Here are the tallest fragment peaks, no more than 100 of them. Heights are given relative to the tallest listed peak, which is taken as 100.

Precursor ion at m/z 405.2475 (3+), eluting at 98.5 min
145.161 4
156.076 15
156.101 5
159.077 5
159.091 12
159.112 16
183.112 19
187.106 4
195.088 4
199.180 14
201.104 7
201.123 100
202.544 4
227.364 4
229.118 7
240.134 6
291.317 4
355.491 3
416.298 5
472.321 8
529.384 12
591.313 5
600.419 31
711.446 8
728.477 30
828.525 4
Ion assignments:
m/z 416.298: y3+
m/z 529.384: y4+
m/z 600.419: y5+
m/z 728.477: y6+
m/z 229.118: b2+
m/z 711.446: y6-NH3+
m/z 201.123: a2+
m/z 159.077: internal AS
m/z 159.112: internal SV-CO
m/z 187.106: internal SV
Match: DLASVQALLRK
Certainty: 99%
Alternative assignments: -
Modified residues: none; Formula: C53H96N16O16; Error: +1.4 ppm; Protein: Spectrin alpha chain, non-erythrocytic 1 (SPTAN1, Q13813); Position in protein: 286-296; Protein's organism: Homo sapiens; Neutral mass: 1212.721 Da; Order not shown by the fragments: D1-L2, A3-V5, L9-K11

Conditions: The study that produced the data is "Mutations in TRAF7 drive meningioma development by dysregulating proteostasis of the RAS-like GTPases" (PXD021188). The sample was taken from Homo sapiens. The study asks how loss of the E3 ubiquitin ligase TRAF7, mutated in meningioma, rewires the proteome of primary meningeal cells. These shotgun proteome runs likely compare TRAF7 knockdown (shTRAF7) with GFP control knockdown (shGFP), in triplicate. Experimental condition: material: primary meningeal cells; extract: tryptic digest, total proteome. Digested with trypsin. The instrument was Q Exactive HF.